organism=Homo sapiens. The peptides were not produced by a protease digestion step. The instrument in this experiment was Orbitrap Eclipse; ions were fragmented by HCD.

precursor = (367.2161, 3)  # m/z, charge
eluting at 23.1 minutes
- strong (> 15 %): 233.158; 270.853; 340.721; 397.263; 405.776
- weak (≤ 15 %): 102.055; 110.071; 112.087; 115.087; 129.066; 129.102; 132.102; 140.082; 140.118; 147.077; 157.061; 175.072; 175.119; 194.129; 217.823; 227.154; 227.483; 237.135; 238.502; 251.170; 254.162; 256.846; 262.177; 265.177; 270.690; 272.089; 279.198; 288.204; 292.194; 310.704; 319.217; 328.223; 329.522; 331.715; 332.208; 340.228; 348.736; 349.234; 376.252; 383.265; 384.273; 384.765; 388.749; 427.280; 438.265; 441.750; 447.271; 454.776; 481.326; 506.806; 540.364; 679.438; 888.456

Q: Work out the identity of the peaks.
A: y_1+ +L at 132.102 | y_2+ +R at 288.204 | y_4++ +LR at 279.198 | y_6++ +PR at 405.776 | y_6+++ at 270.853 | y_8++ +SD at 506.806 | b_2+ +SS at 175.072 | y_3-NH3+ at 427.280 | y_4-NH3+ at 540.364 | y_5-NH3++ at 348.736 | y_6-NH3++ at 397.263 | y_7-NH3++ at 454.776 | b_2-H2O+ at 157.061 | b_3-H2O+ at 272.089 | a_2+ at 147.077 | immonium R-NH3 at 112.087

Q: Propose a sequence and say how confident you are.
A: SSDPRLRRL
Estimated confidence: 0.99